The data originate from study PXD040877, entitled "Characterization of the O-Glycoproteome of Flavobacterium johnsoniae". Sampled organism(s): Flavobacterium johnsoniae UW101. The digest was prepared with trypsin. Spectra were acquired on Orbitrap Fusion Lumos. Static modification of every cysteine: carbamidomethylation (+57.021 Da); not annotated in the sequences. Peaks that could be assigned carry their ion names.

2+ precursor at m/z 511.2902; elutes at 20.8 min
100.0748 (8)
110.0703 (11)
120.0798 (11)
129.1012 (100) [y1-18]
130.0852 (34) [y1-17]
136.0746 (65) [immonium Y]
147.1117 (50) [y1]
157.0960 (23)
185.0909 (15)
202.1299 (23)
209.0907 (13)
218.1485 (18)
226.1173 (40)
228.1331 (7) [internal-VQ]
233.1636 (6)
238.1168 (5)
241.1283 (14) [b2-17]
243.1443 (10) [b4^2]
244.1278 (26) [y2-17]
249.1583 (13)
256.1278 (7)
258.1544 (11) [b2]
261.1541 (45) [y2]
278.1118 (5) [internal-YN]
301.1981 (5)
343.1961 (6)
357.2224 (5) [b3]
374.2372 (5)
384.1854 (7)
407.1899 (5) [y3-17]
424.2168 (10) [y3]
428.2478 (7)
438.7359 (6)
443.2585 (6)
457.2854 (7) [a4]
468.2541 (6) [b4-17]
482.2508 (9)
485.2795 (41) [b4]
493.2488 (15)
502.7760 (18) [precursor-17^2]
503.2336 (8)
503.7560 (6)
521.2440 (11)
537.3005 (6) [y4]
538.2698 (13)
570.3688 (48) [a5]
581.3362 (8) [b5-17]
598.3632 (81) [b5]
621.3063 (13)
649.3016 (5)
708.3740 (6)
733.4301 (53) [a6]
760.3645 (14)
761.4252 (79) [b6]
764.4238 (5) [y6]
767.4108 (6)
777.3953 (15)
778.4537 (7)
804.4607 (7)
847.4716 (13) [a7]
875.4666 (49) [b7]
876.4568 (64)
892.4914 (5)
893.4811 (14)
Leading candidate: TRVQLYNK (near certain)
Mods: none
Mass error: -5.7 ppm
Intensity explained: 64%
Protein: Peptidase family S9B, dipeptidylpeptidase IV domain protein (Fjoh_1419, A5FK22)
Observed mass: 1020.566 Da
Order not shown by the fragments: T1-R2